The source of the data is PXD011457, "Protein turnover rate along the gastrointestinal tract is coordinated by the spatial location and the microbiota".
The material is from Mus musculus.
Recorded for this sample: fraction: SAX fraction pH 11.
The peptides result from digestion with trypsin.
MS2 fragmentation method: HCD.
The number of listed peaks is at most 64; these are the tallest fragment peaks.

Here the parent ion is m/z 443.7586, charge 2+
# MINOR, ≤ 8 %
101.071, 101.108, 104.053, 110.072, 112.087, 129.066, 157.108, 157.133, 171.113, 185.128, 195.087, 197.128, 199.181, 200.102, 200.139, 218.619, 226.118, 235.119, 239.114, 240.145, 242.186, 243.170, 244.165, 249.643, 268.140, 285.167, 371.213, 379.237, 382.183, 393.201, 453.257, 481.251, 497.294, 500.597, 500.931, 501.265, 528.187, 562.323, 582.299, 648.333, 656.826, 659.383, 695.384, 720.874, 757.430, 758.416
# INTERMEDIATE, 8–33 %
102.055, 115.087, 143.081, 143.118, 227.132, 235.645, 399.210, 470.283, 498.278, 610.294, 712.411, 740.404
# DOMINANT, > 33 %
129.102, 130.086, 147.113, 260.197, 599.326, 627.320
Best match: RQNVELK (confidence 0.98)
Mods: none | Molecular formula: C37H67N13O12 | Theoretical neutral mass: 885.5032 Da | Mass error: -0.6 ppm | Explained intensity: 72% | Backbone bonds with an ion: 5 of 6 | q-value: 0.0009 | Protein match: Asparaginyl-tRNA synthetase (Nars2, Q8BGV0) | Location: 105-111 | Organism: Mus musculus | Precursor neutral mass: 885.503 Da | Order taken from the database: R1-Q2
What each peak is: 627.320 -> b(5) | 129.102 -> y(1)-H2O | 147.113 -> y(1) | 130.086 -> y(1)-NH3 | 599.326 -> a(5) | 260.197 -> y(2) | 498.278 -> b(4) | 399.210 -> b(3) | 470.283 -> a(4) | 712.411 -> a(6) | 102.055 -> imm E | 610.294 -> b(5)-NH3 | 740.404 -> b(6) | 242.186 -> y(2)-H2O | 481.251 -> b(4)-NH3 | 101.071 -> imm Q | 382.183 -> b(3)-NH3 | 285.167 -> b(2) | 112.087 -> imm R-NH3 | 268.140 -> b(2)-NH3 | 249.643 -> b(4)^2 | 101.108 -> imm K | 243.170 -> y(2)-NH3 | 371.213 -> a(3)